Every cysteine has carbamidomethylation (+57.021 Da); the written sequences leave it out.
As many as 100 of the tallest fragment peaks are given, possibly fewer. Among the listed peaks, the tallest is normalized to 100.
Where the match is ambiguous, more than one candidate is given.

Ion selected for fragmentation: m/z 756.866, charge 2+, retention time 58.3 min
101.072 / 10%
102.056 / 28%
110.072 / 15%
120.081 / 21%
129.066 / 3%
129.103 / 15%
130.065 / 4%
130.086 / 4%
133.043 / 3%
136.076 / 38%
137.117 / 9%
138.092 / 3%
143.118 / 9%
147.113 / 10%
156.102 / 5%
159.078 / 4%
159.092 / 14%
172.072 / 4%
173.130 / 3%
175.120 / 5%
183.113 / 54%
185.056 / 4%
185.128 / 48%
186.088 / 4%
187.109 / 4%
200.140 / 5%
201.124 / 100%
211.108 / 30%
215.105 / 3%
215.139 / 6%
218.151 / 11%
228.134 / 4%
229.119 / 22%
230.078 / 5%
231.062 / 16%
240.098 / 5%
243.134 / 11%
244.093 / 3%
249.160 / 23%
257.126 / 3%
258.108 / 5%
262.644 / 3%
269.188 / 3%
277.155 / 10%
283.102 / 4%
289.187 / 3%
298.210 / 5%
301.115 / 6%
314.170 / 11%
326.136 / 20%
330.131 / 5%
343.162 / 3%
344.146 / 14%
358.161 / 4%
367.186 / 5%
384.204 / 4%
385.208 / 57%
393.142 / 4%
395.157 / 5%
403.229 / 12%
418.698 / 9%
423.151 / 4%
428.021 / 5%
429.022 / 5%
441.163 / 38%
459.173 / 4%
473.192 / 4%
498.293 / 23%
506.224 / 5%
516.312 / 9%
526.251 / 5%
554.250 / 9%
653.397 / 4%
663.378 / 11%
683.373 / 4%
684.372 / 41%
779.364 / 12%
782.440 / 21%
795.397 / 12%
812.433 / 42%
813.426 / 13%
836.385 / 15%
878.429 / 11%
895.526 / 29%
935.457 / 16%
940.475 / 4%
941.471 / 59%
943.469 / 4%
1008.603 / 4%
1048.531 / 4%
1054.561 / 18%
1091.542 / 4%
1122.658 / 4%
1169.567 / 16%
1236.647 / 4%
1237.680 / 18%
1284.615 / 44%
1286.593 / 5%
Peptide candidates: {"EVDDLEQWIAER(+10.01)": "99%"}
Modified residues: a heavy SILAC label on R12 | Calculated monoisotopic mass: 1511.7132 Da | Matched intensity: 55% | Protein match: Spectrin beta chain, non-erythrocytic 1 (SPTBN1, Q01082) | Protein positions: 1706-1717 | Observed mass: 1511.717 Da
Fragment assignments: imm. Q = 101.07; a1 = 102.06; imm. W = 159.09; y1 = 185.13; internal VD-CO = 187.11; a2 = 201.12; b2-H2O = 211.11; internal VD = 215.11; internal LE-CO = 215.14; b2 = 229.12; internal DD = 231.06; internal EQ-H2O = 240.10; internal LE = 243.13; internal EQ = 258.11; y2 = 314.17; b3-H2O = 326.14; internal VDD = 330.13; b3 = 344.15; internal DLE = 358.16; y3 = 385.21; b4-H2O = 441.16; b4 = 459.17; internal DDLE = 473.19; y4 = 498.29; b5-H2O = 554.25; y5 = 684.37; y6-NH3 = 795.40; y6 = 812.43; y7 = 941.47; y8 = 1054.56; y10 = 1284.62

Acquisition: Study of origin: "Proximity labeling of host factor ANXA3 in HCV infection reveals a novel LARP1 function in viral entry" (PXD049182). enzyme=trypsin. Mass spectrometer Q Exactive, fragmentation HCD.